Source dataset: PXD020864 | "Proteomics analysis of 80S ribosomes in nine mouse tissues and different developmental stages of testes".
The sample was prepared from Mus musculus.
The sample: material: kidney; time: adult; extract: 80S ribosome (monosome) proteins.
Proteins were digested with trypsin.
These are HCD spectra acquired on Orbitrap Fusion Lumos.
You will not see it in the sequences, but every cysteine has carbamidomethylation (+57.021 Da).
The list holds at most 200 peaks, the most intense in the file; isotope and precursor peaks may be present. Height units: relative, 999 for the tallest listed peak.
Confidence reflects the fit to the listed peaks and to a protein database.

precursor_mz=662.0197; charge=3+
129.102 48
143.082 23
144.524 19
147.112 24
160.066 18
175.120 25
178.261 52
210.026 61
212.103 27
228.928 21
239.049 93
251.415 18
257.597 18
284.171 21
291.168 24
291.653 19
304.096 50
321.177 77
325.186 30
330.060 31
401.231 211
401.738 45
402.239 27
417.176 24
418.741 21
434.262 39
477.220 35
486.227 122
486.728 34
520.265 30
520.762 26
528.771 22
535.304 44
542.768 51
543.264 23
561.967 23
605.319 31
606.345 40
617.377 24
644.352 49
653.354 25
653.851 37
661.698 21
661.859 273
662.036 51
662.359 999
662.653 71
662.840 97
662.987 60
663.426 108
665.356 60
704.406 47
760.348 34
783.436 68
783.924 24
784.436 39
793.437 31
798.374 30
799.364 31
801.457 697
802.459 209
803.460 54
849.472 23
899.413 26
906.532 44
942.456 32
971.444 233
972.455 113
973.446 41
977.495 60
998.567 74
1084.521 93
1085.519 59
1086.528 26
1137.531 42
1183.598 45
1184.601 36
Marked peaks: y1 +R at 175.120, y5 at 617.377, y6 +S at 704.406, y7 +P at 801.457, y7^2 at 401.231, y15^2 at 849.472, b2 +AA at 143.082, b8 at 760.348, b10 +PN at 971.444, b10^2 at 486.227, b11 +L at 1084.521, b11^2 at 542.768, b12 +V at 1183.598, b3-18 at 212.103, b10-18^2 at 477.220, int(PNL) at 325.186, b10^2 iso1 at 486.728, b11^2 iso1 at 543.264, y7 iso1 at 802.459, y7 iso2 at 803.460, b10 iso1 at 972.455, b11 iso1 at 1085.519, b11 iso2 at 1086.528, b12 iso1 at 1184.601
Ranked matches:
* AASGTKEDPNLVPSISNKR [99%]
PTMs: none
Calculated mass: 1983.0385 Da
Precursor error: -0.6 ppm